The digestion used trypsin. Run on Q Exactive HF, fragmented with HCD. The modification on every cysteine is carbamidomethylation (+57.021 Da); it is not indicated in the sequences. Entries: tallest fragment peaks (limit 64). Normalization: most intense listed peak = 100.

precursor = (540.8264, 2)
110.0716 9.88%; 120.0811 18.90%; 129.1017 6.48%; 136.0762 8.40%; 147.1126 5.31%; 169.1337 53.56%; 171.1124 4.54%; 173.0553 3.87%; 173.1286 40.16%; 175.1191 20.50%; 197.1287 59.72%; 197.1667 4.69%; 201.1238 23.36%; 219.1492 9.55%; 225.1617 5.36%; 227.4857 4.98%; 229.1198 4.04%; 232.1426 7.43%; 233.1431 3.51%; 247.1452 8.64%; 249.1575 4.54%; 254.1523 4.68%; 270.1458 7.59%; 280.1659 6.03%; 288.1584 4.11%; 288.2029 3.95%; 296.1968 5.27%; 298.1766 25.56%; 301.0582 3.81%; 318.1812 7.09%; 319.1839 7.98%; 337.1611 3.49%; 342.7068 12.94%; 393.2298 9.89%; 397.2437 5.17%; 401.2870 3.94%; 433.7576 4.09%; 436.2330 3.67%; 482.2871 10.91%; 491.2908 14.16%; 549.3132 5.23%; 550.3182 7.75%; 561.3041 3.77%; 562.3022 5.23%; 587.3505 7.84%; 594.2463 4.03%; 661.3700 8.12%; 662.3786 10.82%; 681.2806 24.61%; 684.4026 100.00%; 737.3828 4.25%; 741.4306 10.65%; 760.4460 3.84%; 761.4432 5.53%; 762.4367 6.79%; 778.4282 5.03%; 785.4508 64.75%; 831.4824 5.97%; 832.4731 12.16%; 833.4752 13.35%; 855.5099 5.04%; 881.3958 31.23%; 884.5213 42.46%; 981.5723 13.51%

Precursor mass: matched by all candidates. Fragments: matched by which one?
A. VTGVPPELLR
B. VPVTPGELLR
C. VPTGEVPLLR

The answer is B, VPVTPGELLR.

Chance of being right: 99%
Fragment assignments:
ion	m/z
y1 +R	175.1191
y2 +L	288.2029
y3 +L	401.2870
y5 +GE	587.3505
y6 +P	684.4026
y6(2+)	342.7068
y7 +T	785.4508
y7(2+)	393.2298
y8 +V	884.5213
y9 +P	981.5723
y9(2+)	491.2908
b2 +VP	197.1287
b3 +V	296.1968
b4 +T	397.2437
y8-H2O(2+)	433.7576
y9-H2O(2+)	482.2871
a2	169.1337
internal VT-CO	173.1286
internal VT	201.1238
internal PVT-H2O	280.1659
internal PVT	298.1766